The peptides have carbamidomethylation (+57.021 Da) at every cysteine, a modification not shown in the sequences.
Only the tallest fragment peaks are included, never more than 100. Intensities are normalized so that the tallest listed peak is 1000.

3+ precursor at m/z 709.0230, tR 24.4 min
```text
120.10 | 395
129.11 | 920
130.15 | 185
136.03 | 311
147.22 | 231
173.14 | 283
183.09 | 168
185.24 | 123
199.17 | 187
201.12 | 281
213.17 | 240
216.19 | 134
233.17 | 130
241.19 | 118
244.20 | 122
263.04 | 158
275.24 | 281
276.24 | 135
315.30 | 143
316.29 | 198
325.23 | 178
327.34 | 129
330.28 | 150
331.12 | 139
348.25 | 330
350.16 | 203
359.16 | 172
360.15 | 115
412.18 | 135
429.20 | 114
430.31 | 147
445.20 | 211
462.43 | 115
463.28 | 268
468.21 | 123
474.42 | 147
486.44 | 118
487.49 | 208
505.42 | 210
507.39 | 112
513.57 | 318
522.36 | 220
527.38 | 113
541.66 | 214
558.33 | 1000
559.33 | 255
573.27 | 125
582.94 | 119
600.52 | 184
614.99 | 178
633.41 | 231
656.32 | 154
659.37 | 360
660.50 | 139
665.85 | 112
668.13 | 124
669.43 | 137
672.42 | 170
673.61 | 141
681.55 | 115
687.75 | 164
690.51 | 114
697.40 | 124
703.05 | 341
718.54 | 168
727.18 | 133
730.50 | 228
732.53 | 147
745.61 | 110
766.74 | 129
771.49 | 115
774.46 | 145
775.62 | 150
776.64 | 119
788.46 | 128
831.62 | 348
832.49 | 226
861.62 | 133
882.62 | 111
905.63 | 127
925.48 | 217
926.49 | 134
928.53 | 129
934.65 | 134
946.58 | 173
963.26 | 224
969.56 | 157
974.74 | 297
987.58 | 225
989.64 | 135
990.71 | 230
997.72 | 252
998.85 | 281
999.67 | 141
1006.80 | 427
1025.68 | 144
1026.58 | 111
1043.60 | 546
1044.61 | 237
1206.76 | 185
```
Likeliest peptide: ISDM[Oxidation]INTKYPDTATPINSK - very strong
Monoisotopic mass: 2124.0409 Da
Mass error: +3.0 ppm
Bonds covered: 14 of 18
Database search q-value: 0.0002
Source protein: Flagellar P-ring protein (flgI, P57426)
Protein positions: 207-225
Residues the ladder does not order: I5-N6, K8-Y9, P15-I16, N17-S18
Interpreted peaks:
558.33: y(5)
129.11: y(1)-H2O
1043.60: y(10)
1006.80: y(18)++
659.37: y(6)
831.62: y(8)
703.05: precursor-H2O+++
348.25: y(3)
513.57: y(10)-H2O++
136.03: imm. Y
173.14: a(2)
201.12: b(2)
463.28: b(4)
559.33: y(5) M+1
1044.61: y(10) M+1
147.22: y(1)
730.50: y(7)
832.49: y(8) M+1
963.26: y(17)++
522.36: y(10)++
445.20: b(4)-H2O
316.29: b(3)
946.58: y(9)
718.54: y(13)++
775.62: y(14)++ or b(14)-H2O++
330.28: y(3)-H2O or y(6)++
660.50: y(6) M+1
216.19: y(2)-H2O
905.63: y(16)++
668.13: y(12)++

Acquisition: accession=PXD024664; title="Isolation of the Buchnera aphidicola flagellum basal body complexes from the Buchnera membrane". Biological source: Buchnera aphidicola str. APS (Acyrthosiphon pisum). Buchnera cells isolated from pea aphids, lysed (lysozyme, EDTA, Triton, DNase), pH 10, 5000g spins, 30,000g pellet in TET buffer; SDS-PAGE bands excised; C18 nanoLC-MS/MS on Orbitrap Fusion, HCD; SEQUEST/Proteome Discoverer. Proteins were proteolysed with trypsin. MS/MS acquired on Orbitrap Fusion. Expect fragment mass errors of up to 0.5 m/z.